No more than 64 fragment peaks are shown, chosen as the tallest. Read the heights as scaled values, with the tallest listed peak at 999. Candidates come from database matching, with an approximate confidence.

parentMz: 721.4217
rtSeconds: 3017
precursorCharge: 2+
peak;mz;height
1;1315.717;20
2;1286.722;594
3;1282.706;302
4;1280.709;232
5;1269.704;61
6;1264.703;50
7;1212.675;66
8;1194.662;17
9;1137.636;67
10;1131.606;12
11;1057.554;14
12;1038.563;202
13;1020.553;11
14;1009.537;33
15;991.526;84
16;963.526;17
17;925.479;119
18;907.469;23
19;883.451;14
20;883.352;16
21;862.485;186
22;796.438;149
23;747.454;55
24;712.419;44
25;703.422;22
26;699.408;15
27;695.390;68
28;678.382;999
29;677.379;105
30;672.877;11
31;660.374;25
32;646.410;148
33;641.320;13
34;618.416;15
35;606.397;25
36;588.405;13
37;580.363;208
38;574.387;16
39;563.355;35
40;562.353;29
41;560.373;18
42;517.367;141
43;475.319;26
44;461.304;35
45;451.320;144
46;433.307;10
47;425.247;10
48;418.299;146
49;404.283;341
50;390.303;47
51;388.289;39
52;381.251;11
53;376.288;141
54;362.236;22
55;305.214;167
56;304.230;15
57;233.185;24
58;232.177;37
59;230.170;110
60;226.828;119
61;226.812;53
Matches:
1. [TMTpro]-VIETDEK[TMTpro] [very high, 99%]
Modifications: a TMTpro tag on the N-terminus and a TMTpro tag on K7 | Elemental formula: C51[13C]14H110N10[15N]4O21 | Precursor error: -2.3 ppm | Intensity explained: 42% | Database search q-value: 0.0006 | Order taken from the database: none
Fragment assignments: 305.214 is cleaved tag, 376.288 is a1, 404.283 is b1, 433.307 is y1-H2O, 451.320 is y1, 517.367 is b2, 562.353 is y2-H2O, 580.363 is y2, 618.416 is a3, 646.410 is b3, 677.379 is y3-H2O, 695.390 is y3, 712.419 is parent-H2O 2+, 747.454 is b4, 796.438 is y4, 862.485 is b5, 907.469 is y5-H2O, 925.479 is y5, 963.526 is a6, 991.526 is b6, 1020.553 is y6-H2O, 1038.563 is y6

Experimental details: Protein cleavage by trypsin. Data acquired on Orbitrap Fusion Lumos.